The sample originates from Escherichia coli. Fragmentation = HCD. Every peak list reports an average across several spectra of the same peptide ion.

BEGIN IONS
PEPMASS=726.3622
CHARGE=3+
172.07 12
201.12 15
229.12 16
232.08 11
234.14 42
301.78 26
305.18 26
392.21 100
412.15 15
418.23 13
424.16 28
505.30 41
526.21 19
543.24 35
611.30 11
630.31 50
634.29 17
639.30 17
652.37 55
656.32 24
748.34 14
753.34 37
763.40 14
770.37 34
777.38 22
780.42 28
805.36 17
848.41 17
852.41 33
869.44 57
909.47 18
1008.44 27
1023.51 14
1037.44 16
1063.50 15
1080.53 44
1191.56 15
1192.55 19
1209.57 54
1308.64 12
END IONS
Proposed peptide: LGED[Methyl]NINVVEGNEQFISASK, 75%; else LGE[Methyl]DNINVVEGNEQFISASK, 20%
Positional isomers that this scan does not fully resolve.
Peak identities (first sequence): y4 (392.21), b8 (869.44), y6 (652.37), y11 (1209.57), y10 (1080.53), y2 (234.14), y5 (505.30), b7-NH3 (753.34), b5 (543.24), b7 (770.37), b8-NH3 (852.41), y7 (780.42), y3 (305.18), b6 (656.32), b5-NH3 (526.21), y11-NH3 (1192.55), y8 (909.47), b6-NH3 (639.30), internal VE (229.12), y10-NH3 (1063.50), internal IS (201.12), y11-H2O (1191.56), y9 (1023.51), y7-NH3 (763.40), internal GN (172.07), y12 (1308.64)